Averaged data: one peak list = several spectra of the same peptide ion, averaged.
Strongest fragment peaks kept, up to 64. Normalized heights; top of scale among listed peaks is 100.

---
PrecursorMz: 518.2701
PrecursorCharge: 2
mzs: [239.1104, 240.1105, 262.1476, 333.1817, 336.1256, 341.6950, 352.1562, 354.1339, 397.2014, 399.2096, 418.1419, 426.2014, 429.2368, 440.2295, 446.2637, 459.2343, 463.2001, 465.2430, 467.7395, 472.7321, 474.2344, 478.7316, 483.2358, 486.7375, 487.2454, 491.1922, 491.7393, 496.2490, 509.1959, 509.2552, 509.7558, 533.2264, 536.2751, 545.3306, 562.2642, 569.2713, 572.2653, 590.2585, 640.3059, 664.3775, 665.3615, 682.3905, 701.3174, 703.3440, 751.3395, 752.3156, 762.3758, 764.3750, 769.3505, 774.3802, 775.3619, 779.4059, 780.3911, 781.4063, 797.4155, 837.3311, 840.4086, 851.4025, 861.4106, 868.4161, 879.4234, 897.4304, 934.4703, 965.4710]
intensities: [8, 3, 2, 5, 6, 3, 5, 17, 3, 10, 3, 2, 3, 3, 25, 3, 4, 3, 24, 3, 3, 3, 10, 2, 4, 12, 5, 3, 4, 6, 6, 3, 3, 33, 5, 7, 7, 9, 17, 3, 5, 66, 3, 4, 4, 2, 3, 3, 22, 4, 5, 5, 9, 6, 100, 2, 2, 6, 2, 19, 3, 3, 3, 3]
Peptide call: THDHVLASR
Probability: 0.99
Also possible: none found
Calculated mass: 1034.5257 Da
Intensity explained: 71%
Protein: 3-hydroxyindolin-2-one monooxygenase (CYP71C1, Q43250)
Peak identities: 239.11 b2, 240.11 b2+i, 262.15 y2, 333.18 y3, 336.13 b3-H2O, 341.70 y6^2, 352.16 internal DHV, 354.13 b3, 399.21 y7^2, 429.24 y4-NH3, 446.26 y4, 459.23 y8-NH3^2, 463.20 a4, 465.24 internal DHVL, 467.74 y8^2, 491.19 b4, 509.26 precursor-H2O^2, 509.76 precursor-NH3^2, 545.33 y5, 562.26 a5, 590.26 b5, 664.38 y6-H2O, 665.36 y6-NH3, 682.39 y6, 703.34 b6, 774.38 b7, 779.41 y7-H2O, 780.39 y7-NH3, 781.41 y7-NH3+i, 797.42 y7, 861.41 b8, 934.47 y8

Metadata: Organism: Zea mays. Fragmentation was done with CID.